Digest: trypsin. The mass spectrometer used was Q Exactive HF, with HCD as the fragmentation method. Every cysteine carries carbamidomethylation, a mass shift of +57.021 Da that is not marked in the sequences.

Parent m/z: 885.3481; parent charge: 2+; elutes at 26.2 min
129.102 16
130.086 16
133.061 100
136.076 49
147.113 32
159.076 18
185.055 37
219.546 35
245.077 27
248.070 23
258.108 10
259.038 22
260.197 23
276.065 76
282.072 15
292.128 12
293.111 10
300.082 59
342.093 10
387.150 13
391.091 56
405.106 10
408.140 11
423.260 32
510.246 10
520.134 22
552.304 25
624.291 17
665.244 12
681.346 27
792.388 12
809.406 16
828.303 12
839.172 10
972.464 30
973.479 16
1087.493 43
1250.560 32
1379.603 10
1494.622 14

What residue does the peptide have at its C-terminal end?
K = lysine.

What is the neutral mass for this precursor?
1768.682 Da, where the mass equals 2 times (m/z − 1.00728).

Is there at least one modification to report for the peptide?
None.

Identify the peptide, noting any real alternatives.
DCDEYDYQEEYLK
P(correct): 0.99

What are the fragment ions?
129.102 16 y(1)-H2O
130.086 16 y(1)-NH3
133.061 100 ?
136.076 49 Imm-Y
147.113 32 y(1)
159.076 18 ?
185.055 37 ?
219.546 35 ?
245.077 27 internal DE
248.070 23 a(2)
258.108 10 internal QE
259.038 22 ?
260.197 23 y(2)
276.065 76 b(2)
282.072 15 ?
292.128 12 internal YQ
293.111 10 internal EY
300.082 59 ?
342.093 10 ?
387.150 13 internal QEE
391.091 56 b(3)
405.106 10 internal CDE
408.140 11 internal DEY
423.260 32 y(3)
510.246 10 ?
520.134 22 b(4)
552.304 25 y(4)
624.291 17 ?
665.244 12 ?
681.346 27 y(5)
792.388 12 ?
809.406 16 y(6)
828.303 12 ?
839.172 10 ?
972.464 30 y(7)
973.479 16 ?
1087.493 43 y(8)
1250.560 32 y(9)
1379.603 10 y(10)
1494.622 14 y(11)

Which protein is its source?
AP2 domain transcription factor AP2-I (PF3D7_1007700, Q8IJW6), residues 369 to 381.

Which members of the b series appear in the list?
b2, b3 and b4.

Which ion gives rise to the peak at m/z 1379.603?
At m/z 1379.603: y(10), corresponding to the last 10 residues (EYDYQEEYLK), charge 1+.

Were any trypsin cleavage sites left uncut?
There are none.